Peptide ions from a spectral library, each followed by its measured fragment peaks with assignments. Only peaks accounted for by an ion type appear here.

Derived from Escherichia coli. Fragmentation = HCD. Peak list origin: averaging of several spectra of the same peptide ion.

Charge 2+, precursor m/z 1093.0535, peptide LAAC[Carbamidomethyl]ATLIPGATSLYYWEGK
    185.128:5 <b2>
    204.134:3 <y2>
    256.165:4 <b3>
    268.165:3 <internal-IPG>
    315.111:8 <internal-C[Carbamidomethyl]AT-H2O>
    327.166:4 <internal-PGAT>
    333.122:4 <internal-C[Carbamidomethyl]AT>
    333.177:3 <y3>
    374.149:3 <internal-AAC[Carbamidomethyl]A>
    381.249:3 <internal-LIPG>
    399.260:3 <internal-ATLI>
    416.196:5 <b4>
    446.207:4 <internal-C[Carbamidomethyl]ATL>
    487.233:3 <b5>
    519.255:8 <y4>
    570.270:20 <b6-H2O>
    588.280:13 <b6>
    673.370:3 <a7>
    682.318:13 <y5>
    683.357:21 <b7-H2O>
    701.364:15 <b7>
    796.437:4 <b8-H2O>
    845.381:10 <y6>
    1045.498:3 <y8>
    1146.546:3 <y9>
    1274.601:3 <y11>
    1353.646:3 <y12-H2O>
    1371.657:100 <y12>
    1484.740:14 <y13>
    1698.867:4 <y15>
How sure: very high, 99%